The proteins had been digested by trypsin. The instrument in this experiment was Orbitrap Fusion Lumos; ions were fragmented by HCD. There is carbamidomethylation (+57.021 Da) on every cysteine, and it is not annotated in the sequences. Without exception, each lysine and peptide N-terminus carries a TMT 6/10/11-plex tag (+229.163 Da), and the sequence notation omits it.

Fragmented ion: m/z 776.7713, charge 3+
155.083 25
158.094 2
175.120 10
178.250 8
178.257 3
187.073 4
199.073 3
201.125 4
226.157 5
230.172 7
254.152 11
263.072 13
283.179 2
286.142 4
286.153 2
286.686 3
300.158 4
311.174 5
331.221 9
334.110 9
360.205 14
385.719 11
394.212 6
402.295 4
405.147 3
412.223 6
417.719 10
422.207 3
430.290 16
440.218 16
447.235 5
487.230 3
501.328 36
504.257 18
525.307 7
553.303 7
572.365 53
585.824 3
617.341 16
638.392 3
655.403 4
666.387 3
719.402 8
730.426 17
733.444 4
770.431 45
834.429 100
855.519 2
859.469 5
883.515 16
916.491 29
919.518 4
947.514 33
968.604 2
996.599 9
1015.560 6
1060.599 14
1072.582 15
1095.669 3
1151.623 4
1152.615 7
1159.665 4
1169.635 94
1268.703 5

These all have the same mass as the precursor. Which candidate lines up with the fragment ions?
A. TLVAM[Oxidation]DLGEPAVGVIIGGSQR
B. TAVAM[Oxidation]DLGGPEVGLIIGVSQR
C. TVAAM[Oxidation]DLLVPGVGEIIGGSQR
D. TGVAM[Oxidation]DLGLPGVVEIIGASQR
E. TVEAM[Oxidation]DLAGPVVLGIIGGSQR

Answer: C
Tally of matched b and y ions: 6 for A, 7 for B, 20 for C, 2 for D and 7 for E.

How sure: 99%
Fragment annotation: 155.083 [internal-PG], 158.094 [y1-NH3], 175.120 [y1], 187.073 [internal-GE], 230.172 [cleaved tag], 254.152 [internal-VPG], 263.072 [internal-M[Oxidation]D], 286.142 [internal-VGE], 286.153 [y2-NH3], 300.158 [internal-GEI], 311.174 [internal-PGVG], 331.221 [b1], 334.110 [internal-AM[Oxidation]D], 402.295 [a2], 405.147 [internal-AAM[Oxidation]D], 430.290 [b2], 440.218 [internal-PGVGE], 447.235 [y4], 487.230 [y5-NH3], 501.328 [b3], 504.257 [y5], 553.303 [internal-PGVGEI], 572.365 [b4], 617.341 [y6], 655.403 [b5-CH4SO], 719.402 [b5], 730.426 [y7], 770.431 [b6-CH4SO], 834.429 [b6], 859.469 [y8], 883.515 [b7-CH4SO], 916.491 [y9], 919.518 [a7], 947.514 [b7], 996.599 [b8-CH4SO], 1015.560 [y10], 1060.599 [b8], 1072.582 [y11], 1095.669 [b9-CH4SO], 1151.623 [y12-H2O], 1152.615 [y12-NH3], 1159.665 [b9], 1169.635 [y12], 1268.703 [y13]